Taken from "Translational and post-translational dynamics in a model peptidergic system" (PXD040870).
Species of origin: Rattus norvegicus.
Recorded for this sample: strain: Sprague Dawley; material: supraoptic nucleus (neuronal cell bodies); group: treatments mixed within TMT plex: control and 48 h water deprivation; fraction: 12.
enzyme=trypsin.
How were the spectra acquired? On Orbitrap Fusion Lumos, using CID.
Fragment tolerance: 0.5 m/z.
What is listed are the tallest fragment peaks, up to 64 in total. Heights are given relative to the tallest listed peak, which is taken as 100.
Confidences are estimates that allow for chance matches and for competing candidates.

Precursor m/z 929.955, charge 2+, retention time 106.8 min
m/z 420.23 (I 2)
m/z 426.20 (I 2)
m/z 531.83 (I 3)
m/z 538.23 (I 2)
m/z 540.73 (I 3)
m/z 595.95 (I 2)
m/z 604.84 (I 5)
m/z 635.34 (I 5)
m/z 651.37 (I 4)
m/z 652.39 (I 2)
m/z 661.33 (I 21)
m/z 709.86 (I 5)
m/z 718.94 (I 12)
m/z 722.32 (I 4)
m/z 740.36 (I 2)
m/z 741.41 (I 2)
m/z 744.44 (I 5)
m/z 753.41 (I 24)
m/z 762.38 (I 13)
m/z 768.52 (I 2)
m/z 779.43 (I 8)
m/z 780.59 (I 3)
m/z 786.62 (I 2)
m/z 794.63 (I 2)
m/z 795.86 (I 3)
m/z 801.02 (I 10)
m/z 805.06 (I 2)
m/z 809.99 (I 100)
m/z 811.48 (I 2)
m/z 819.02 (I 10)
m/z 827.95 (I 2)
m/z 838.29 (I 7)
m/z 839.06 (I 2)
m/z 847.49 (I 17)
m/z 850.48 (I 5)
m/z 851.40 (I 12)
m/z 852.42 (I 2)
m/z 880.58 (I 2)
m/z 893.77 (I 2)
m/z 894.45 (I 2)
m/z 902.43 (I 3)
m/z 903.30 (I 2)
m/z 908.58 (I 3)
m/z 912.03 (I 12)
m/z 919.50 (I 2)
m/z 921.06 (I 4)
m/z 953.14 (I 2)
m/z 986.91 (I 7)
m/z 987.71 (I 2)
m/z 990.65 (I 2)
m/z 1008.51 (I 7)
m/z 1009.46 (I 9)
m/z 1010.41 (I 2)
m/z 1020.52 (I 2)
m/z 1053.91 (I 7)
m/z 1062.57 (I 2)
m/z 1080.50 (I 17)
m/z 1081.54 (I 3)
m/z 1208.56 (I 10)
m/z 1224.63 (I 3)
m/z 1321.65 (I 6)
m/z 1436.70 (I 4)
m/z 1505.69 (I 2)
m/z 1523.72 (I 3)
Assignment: (+304.21)-DSQSEGTAQLDSIGF (99%)
Explained intensity: 30%
Backbone bonds with an ion: 10 of 14
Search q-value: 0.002
Protein: Rho GTPase-activating protein 26 (Arhgap26, A0A8I6APL5)
Order taken from the database: S2-Q3, G6-T7, I13-F15
Matched peaks: 1080.50 b8, 762.38 y7-NH3, 851.40 b5, 1208.56 b9, 1009.46 b7, 779.43 y7, 1008.51 y10, 1321.65 b10, 635.34 b3, 850.48 y8, 651.37 y6, 1436.70 b11, 722.32 b4, 921.06 prec-H2O++, 1523.72 b12, 780.59 y7 iso1, 1081.54 b8 iso1, 1224.63 y12, 420.23 b1, 538.23 y5, 852.42 b5 iso1, 1505.69 b12-H2O, 1010.41 b7 iso1